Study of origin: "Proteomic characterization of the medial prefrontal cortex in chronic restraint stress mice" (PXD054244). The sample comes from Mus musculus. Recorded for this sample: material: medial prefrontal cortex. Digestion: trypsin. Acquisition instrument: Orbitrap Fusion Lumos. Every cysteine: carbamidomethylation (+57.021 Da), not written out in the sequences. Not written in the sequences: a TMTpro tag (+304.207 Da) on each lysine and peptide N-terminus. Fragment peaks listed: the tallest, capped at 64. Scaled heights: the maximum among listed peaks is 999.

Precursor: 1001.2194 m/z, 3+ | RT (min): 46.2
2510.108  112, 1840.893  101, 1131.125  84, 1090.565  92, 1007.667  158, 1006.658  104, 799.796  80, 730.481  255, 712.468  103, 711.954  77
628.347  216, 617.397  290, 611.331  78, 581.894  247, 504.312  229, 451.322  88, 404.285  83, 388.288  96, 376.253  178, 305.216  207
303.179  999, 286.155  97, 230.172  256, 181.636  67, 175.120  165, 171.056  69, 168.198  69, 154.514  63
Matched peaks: 175.12 = y1 | 303.18 = y2 | 628.35 = y5 | 1090.57 = y9 | 376.25 = b1 | 504.31 = b2 | 617.40 = b3 | 730.48 = b4 | 581.89 = b5²⁺ | 711.95 = b7²⁺ | 1131.13 = b14²⁺ | 286.16 = y2-NH3 | 712.47 = b4-H2O | 305.22 = cleaved tag
What it could be:
1) AQLIKPYMTQEGEYLPLDQR 99%
Elemental formula: C123[13C]14H219N29[15N]4O39S
Monoisotopic mass: 3000.6240 Da
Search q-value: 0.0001
Measured neutral mass: 3000.636 Da